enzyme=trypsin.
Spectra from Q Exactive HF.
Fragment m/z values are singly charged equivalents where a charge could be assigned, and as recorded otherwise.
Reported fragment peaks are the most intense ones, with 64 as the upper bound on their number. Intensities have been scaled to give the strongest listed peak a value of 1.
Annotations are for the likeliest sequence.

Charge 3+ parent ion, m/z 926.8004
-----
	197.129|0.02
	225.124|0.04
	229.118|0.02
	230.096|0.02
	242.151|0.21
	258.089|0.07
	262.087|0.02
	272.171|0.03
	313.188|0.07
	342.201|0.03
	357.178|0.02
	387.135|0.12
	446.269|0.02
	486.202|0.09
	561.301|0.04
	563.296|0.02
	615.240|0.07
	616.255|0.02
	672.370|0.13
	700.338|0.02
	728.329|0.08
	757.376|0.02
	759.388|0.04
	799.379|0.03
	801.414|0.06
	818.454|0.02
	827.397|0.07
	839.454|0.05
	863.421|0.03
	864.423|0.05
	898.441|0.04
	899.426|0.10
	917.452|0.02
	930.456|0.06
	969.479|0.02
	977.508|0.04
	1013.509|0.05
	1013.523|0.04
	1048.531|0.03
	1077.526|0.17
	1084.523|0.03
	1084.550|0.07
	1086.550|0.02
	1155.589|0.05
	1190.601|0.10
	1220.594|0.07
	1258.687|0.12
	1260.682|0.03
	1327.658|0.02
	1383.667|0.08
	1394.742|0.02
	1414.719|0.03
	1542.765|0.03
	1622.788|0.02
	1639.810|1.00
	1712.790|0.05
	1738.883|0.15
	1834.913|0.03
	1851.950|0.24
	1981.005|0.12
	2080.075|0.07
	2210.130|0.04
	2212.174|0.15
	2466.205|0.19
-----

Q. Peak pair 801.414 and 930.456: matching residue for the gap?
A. The step is 129.042; glutamate (E) has residue mass 129.043 and matches it.

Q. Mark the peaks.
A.
m/z 197.129: int. VP
m/z 225.124: b2-NH3
m/z 229.118: int. EV
m/z 230.096: int. PC[Carbamidomethyl]-CO
m/z 242.151: b2
m/z 258.089: int. PC[Carbamidomethyl]
m/z 313.188: b3
m/z 342.201: int. VEI
m/z 387.135: int. PC[Carbamidomethyl]E
m/z 486.202: int. PC[Carbamidomethyl]EV
m/z 563.296: int. PGASHL
m/z 672.370: y6
m/z 728.329: int. PC[Carbamidomethyl]EVEI
m/z 801.414: y7
m/z 930.456: y8
m/z 1077.526: y9
m/z 1190.601: y10
m/z 1327.658: y11
m/z 1542.765: y14
m/z 1622.788: y15-NH3
m/z 1639.810: y15
m/z 1738.883: y16
m/z 1851.950: y17
m/z 1981.005: y18
m/z 2080.075: y19
m/z 2466.205: y22

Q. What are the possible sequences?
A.
#1 LQAPC[Carbamidomethyl]EVEIVPGASHLFEEPGTLER	0.99